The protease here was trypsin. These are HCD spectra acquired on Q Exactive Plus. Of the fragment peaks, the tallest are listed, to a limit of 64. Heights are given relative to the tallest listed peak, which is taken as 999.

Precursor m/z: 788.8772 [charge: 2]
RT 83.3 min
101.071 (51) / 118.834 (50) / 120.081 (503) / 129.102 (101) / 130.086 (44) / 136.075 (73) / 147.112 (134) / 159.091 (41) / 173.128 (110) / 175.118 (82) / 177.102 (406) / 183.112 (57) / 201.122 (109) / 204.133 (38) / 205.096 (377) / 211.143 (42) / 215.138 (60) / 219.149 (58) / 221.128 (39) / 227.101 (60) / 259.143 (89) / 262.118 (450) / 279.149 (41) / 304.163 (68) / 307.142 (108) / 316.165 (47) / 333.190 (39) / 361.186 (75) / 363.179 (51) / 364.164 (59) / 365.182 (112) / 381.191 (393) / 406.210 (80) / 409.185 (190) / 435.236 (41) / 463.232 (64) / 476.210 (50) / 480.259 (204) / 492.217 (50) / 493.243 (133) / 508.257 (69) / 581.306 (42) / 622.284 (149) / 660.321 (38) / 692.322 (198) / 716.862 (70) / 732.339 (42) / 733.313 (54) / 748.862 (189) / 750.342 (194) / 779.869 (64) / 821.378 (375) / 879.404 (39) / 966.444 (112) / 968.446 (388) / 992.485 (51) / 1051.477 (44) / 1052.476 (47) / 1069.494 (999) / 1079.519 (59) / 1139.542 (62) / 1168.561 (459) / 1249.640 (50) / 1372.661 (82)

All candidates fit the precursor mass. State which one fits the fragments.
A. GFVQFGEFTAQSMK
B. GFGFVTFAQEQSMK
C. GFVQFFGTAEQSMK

It is B, GFGFVTFAQEQSMK. In terms of matched b and y ions, the counts are 6 for A, 14 for B and 7 for C.

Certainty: 0.99
Annotation: Q immonium 101.071, F immonium 120.081, y1-H2O 129.102, y1-NH3 130.086, y1 147.112, int. VT-CO 173.128, a2 177.102, int. VT-H2O 183.112, int. VT 201.122, b2 205.096, b3 262.118, int. GFV 304.163, y3 365.182, a4 381.191, b4 409.185, int. FAQE 476.210, a5 480.259, y4 493.243, b5 508.257, y5 622.284, y6-NH3 733.313, y6 750.342, parent-H2O²⁺ 779.869, y7 821.378, y8 968.446, y9-H2O 1051.477, y9-NH3 1052.476, y9 1069.494, y10 1168.561, y12 1372.661